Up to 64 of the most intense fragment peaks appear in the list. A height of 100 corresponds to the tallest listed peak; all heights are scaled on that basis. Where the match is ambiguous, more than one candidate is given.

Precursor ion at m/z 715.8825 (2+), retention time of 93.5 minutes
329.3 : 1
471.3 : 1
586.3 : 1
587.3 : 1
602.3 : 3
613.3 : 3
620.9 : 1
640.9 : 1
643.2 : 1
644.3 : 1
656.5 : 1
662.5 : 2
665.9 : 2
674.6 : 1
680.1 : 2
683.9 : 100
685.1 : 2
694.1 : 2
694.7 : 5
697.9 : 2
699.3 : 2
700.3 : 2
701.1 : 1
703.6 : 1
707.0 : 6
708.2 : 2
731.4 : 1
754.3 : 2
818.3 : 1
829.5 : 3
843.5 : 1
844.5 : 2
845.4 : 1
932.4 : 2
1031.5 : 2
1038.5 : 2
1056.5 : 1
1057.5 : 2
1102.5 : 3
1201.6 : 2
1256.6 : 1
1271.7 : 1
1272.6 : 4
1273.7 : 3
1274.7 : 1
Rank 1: [TMT6plex]-VAAAM[Oxidation]ENPNLR
Certainty: 90%
PTMs: a TMT 6/10/11-plex tag on the N-terminus and oxidation on M5
Elemental formula: C57[13C]4H104N17[15N]O19S
Error: -3.2 ppm
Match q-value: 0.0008
Protein match: Cytosolic iron-sulfur assembly component 2A (Ciao2a, A6J5H6)
Residues: 139-149
Observed mass: 1429.750 Da
Stretches of unproven order: A2-E6, N7-R11
Peak assignments:
613.3	y5
707.0	parent-H2O++
1102.5	y10

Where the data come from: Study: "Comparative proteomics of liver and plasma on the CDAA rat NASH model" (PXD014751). Sample organism: Rattus norvegicus. Recorded for this sample: strain: Han Wistar (RjHan:WI); time: 12 weeks on diet; diet: CDAA and CSAA animals mixed in one TMT plex. The digest was prepared with trypsin. Fragmentation was carried out by CID, with Orbitrap Fusion Lumos as the instrument. Expect fragment mass errors of up to 0.5 m/z.